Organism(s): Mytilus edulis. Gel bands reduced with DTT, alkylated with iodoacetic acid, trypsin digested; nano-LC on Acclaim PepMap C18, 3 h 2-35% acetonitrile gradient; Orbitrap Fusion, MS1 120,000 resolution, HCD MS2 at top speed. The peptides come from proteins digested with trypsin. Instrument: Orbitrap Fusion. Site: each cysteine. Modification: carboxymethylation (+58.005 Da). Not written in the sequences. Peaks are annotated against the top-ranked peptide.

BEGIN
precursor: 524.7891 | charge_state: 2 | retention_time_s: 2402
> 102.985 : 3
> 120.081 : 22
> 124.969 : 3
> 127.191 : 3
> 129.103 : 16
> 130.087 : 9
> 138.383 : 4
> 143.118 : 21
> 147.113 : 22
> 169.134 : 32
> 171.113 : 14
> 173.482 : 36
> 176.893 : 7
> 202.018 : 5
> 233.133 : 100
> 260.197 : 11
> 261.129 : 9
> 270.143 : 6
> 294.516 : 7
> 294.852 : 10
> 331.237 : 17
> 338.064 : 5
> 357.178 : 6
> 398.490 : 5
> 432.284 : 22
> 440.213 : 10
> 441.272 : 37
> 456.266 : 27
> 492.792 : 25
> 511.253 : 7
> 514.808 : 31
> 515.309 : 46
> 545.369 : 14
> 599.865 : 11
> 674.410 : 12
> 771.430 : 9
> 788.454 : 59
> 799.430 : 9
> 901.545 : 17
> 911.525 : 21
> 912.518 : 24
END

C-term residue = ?
K, lysine.

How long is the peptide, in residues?
Peptide length = 9 residues.

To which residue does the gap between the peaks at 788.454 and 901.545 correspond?
Here the gap is 113.091, a match for leucine or isoleucine (L/I) with its residue mass of 113.084.

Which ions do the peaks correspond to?
147.113 (y1) | 260.197 (y2) | 331.237 (y3) | 432.284 (y4) | 545.369 (y5) | 674.410 (y6) | 788.454 (y7) | 901.545 (y8) | 261.129 (b2) | 129.103 (y1-H2O) | 130.087 (y1-NH3) | 771.430 (y7-NH3) | 233.133 (a2) | 492.792 (precursor-CH4SO 2+) | 357.178 (internal INE)

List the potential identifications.
M[+15.9949]INELTALK (near certain, 99%)

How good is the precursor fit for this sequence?
Taking 524.7890 as the calculated m/z, the error equals +0.2 ppm.

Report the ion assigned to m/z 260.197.
Ion: y2. m/z: 260.197. Corresponds to the last 2 residues (LK), charge 1+.

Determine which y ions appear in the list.
y1, y2, y3, y4, y5, y6, y7 and y8.